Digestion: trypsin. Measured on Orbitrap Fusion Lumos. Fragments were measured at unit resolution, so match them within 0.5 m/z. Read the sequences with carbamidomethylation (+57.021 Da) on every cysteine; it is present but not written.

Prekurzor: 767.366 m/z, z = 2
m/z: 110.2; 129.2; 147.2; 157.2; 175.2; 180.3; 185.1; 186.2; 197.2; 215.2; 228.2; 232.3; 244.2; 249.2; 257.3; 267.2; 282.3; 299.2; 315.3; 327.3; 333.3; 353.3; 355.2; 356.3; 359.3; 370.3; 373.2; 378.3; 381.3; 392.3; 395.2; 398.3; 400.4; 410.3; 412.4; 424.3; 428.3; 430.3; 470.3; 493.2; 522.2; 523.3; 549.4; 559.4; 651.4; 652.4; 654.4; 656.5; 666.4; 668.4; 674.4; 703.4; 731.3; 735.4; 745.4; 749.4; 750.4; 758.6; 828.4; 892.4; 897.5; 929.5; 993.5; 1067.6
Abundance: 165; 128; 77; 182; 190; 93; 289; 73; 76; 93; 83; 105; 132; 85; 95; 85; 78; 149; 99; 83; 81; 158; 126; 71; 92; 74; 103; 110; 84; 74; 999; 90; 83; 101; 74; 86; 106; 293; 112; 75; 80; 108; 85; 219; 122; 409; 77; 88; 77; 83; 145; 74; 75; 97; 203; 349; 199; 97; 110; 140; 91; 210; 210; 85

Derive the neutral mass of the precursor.
Subtract 1.00728 from the m/z and multiply the result by 2: 1532.717 Da.

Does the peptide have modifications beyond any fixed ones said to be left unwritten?
Yes, it bears oxidation on M8.

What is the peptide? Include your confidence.
IAAGDLTM[Oxidation]ADEPTGR
Match confidence: high

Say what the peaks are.
y1+	175.2
y2+	232.3
y3+	333.3
y4+	430.3
y5+	559.4
y6+	674.4
y7+	745.4
y7++	373.2
y8+	892.4
y9+	993.5
b2+	185.1
b5+	428.3
y2-NH3+	215.2
y3-H2O+	315.3
y4-H2O+	412.4
y13-H2O++	666.4
b5-H2O+	410.3
b6-H2O+	523.3
a3+	228.2
a5+	400.4
a2+ or y1-H2O+	157.2
p-H2O++	758.6

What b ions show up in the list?
b2 and b5.

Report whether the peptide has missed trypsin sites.
No.